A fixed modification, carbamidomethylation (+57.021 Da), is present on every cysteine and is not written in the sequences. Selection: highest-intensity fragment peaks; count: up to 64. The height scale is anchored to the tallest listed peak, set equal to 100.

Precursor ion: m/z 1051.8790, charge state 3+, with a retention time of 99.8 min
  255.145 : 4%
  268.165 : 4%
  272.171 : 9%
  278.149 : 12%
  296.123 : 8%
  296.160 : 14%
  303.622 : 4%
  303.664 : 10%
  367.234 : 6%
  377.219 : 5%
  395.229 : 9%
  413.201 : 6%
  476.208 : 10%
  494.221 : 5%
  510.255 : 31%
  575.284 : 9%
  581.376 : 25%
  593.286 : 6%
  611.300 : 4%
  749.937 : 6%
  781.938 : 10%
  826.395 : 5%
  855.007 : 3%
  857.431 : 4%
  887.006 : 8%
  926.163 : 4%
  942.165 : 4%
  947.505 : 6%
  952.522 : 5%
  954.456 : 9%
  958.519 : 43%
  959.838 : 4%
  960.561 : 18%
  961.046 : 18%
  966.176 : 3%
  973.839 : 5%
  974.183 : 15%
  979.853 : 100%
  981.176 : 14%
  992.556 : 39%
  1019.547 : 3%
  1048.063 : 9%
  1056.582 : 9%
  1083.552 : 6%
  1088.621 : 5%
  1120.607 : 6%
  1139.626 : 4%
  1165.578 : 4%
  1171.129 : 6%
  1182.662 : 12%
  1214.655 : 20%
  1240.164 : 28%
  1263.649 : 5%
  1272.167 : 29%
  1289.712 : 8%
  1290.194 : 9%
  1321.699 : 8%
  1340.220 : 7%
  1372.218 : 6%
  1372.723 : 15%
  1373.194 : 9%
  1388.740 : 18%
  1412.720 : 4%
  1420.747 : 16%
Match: ESPPTVDSTQQPNPLPLRLPEM[Oxidation]EPLVPR - high, 99%
Formula: C138H225N37O45S | Matched intensity: 66% | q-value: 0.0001 | Species: Homo sapiens | Measured neutral mass: 3152.615 Da
Interpreted peaks: y2 at 272.171, y5 at 581.376, y9 at 1083.552, y13^2 at 781.938, y15^2 at 887.006, y17^2 at 992.556, y18^2 at 1056.582, y19^2 at 1120.607, y20^2 at 1171.129, y21^2 at 1214.655, y22^2 at 1272.167, y23^2 at 1321.699, y24^2 at 1372.218, y25^2 at 1420.747, y25^3 at 947.505, y26^3 at 979.853, b6 at 611.300, y2-NH3 at 255.145, y9-CH4SO at 1019.547, y13-CH4SO^2 at 749.937, y15-CH4SO^2 at 855.007, y17-CH4SO^2 at 960.561, y18-NH3^2 at 1048.063, y22-CH4SO^2 at 1240.164, y22-NH3^2 at 1263.649, y24-CH4SO^2 at 1340.220, b3-H2O at 296.123, b5-H2O at 494.221, b6-H2O at 593.286, int. PPT-H2O at 278.149, int. PPT at 296.160, int. PPTV at 395.229, int. PTVD at 413.201, int. PPTVD at 510.255, y24^2 M+1 at 1372.723

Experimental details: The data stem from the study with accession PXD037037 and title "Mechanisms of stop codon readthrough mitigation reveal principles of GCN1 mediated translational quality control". Species in the dataset: Caenorhabditis elegans and Homo sapiens. Proteins were proteolysed with trypsin. Fragment spectra were generated by HCD and measured on Q Exactive HF.